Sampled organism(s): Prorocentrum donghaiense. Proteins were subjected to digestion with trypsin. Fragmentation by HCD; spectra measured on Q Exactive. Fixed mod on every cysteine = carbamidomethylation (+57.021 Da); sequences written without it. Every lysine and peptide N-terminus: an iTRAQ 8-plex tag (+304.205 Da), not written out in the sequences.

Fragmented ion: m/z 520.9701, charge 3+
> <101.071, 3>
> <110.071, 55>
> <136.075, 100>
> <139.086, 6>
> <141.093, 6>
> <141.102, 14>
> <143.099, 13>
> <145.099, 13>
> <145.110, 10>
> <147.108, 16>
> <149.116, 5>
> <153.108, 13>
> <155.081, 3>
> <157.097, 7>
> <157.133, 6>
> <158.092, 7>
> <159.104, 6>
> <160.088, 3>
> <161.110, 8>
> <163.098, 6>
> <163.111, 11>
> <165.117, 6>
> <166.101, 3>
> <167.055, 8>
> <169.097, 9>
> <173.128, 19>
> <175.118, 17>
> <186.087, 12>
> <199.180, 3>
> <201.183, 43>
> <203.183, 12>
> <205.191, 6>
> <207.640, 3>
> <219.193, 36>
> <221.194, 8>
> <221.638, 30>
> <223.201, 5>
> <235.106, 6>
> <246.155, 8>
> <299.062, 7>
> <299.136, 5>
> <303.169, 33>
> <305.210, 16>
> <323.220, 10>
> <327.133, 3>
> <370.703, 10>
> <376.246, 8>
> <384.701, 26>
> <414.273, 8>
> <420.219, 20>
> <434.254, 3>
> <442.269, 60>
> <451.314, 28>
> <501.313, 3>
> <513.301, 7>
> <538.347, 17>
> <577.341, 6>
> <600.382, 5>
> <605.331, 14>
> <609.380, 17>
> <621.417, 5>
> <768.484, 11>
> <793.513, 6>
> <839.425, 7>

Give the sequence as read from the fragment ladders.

Precursor (3+) at m/z 520.9701: neutral mass 1559.888 Da.

y-ion series, C-terminus onward, starting at 19.018 (water plus a proton):
y1 451.314: +432.296 = K(+304.21)
y2 538.347: +87.033 = S
y3 609.380: +71.033 = A
Whole peptide (MH+) minus the last y ion: 951.52 = a gap, not read here

The b ions, taken from the N-terminus, build up from a proton (1.007):
b1 442.269: +441.262 = H with the terminal +304.21
b2 605.331: +163.062 = Y
b4 839.425: +234.094 = a gap that fits A + Y, or F + S, or H + P (order open)

Joining the ladders at b 839.425 and y 609.380: 113.10 = L/I

Putting the steps together: HY[234.094 Da]LASK. This is not a full sequence. Read L as L or I.

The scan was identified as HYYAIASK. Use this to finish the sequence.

234.094: YA, 234.100 by calculation
The peptide's calculated mass is 1559.892 Da.

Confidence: almost certain
Assigned peaks: y1 (451.314) | y2 (538.347) | y3 (609.380) | b1 (442.269) | b1 2+ (221.638) | b2 (605.331) | b2 2+ (303.169) | b3 2+ (384.701) | b4 (839.425) | b4 2+ (420.219) | a1 (414.273) | a2 (577.341) | int. YA (235.106) | int. YY-CO (299.136) | int. YY (327.133) | imm. H (110.071) | imm. Y (136.075) | tag ion (305.210)